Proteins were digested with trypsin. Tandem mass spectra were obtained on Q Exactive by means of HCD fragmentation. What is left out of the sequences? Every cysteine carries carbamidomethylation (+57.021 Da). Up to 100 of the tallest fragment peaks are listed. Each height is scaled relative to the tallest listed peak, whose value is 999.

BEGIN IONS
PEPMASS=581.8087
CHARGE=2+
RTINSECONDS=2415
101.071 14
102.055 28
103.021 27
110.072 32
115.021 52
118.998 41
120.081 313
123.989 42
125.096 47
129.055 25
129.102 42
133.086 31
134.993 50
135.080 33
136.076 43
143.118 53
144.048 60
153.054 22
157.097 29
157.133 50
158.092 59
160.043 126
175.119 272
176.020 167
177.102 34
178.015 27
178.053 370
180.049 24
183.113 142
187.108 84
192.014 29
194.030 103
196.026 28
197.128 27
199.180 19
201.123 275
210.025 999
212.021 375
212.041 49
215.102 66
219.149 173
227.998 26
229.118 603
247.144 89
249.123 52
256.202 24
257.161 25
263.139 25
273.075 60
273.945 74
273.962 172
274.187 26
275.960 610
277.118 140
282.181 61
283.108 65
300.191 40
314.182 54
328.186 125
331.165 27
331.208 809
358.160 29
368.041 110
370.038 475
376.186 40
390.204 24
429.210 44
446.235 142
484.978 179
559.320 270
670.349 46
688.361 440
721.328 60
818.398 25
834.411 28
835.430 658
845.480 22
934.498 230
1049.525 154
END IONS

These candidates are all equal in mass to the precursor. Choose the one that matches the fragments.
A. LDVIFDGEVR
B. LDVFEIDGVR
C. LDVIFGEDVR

B = LDVFEIDGVR.

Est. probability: 99%
Assignments: 175.12 [y1+], 274.19 [y2+], 331.21 [y3+], 446.24 [y4+], 559.32 [y5+], 688.36 [y6+], 835.43 [y7+], 934.50 [y8+], 1049.53 [y9+], 229.12 [b2+], 328.19 [b3+], 158.09 [y1-NH3+], 257.16 [y2-NH3+], 314.18 [y3-NH3+], 429.21 [y4-NH3+], 670.35 [y6-H2O+], 818.40 [y7-NH3+], 201.12 [a2+], 300.19 [a3+], 129.10 [internal-GV-CO], 157.10 [internal-GV], 187.11 [internal-DV-CO], 215.10 [internal-DV], 219.15 [internal-VF-CO], 247.14 [internal-VF], 249.12 [internal-FE-CO], 277.12 [internal-FE], 358.16 [internal-EID], 376.19 [internal-VFE], 390.20 [internal-FEI], 102.06 [imm(E)], 120.08 [imm(F)]